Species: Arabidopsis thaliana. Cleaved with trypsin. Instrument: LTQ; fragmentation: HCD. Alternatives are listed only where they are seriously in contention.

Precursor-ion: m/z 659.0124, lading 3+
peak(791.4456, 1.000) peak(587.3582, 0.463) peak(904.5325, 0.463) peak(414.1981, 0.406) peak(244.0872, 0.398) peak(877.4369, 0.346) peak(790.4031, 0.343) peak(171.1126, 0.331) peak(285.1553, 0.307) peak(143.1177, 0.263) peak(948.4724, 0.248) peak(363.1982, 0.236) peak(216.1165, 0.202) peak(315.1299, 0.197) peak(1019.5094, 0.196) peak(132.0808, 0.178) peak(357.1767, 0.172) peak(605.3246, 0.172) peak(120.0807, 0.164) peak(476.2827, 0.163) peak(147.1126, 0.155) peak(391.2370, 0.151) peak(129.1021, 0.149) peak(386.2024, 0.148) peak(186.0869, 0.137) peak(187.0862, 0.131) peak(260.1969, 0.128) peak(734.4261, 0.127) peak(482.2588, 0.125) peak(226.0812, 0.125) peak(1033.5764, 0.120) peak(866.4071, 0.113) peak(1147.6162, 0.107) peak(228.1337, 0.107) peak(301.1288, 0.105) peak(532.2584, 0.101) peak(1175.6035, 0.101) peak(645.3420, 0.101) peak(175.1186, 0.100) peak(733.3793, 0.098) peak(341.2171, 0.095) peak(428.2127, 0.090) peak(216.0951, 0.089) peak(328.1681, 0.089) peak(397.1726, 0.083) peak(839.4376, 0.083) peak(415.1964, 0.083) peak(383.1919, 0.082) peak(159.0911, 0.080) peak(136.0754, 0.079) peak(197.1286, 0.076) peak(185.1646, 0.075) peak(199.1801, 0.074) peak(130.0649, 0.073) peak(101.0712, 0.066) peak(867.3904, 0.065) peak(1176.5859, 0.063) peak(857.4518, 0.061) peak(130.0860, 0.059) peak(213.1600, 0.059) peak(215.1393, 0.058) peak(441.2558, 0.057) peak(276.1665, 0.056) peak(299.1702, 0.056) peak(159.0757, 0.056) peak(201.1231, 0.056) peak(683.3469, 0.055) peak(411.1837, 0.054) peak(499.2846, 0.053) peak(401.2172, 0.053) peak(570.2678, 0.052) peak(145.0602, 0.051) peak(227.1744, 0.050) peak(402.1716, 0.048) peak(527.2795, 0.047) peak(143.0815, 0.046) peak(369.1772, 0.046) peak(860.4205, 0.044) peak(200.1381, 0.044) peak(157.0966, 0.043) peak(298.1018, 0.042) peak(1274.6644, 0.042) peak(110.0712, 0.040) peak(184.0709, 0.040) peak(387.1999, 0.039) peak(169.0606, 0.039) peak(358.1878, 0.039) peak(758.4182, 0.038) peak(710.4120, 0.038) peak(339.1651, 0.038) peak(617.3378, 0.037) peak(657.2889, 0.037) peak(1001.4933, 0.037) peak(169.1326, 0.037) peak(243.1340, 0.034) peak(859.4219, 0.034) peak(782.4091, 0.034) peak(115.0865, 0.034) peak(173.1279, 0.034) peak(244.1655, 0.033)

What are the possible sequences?
GWGTSVIVGVAASGQEISTR, 0.99

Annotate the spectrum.
877.4369	y(8)
790.4031	y(7)
948.4724	y(9)
363.1982	y(3)
315.1299	int GQE
1019.5094	y(10)
605.3246	y(5)
476.2827	y(4)
228.1337	int GVA
301.1288	b(3)
1175.6035	y(12)
175.1186	y(1)
733.3793	y(6)
428.2127	int GQEI
839.4376	b(9)-H2O
159.0911	W immonium
101.0712	Q immonium
857.4518	b(9)
276.1665	y(2)
299.1702	int GVAA
683.3469	b(7)-H2O
570.2678	b(6)-H2O
1274.6644	y(13)
358.1878	y(6)-H2O++
1001.4933	y(10)-H2O
859.4219	y(8)-H2O

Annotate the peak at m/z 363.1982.
Assignment for m/z 363.1982: y(3), i.e. the last 3 residues (STR), charge 1+.

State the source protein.
Alcohol dehydrogenase class-3 (ADH2, Q96533), residues 288 to 307 (other genes whose proteins hold it: 3).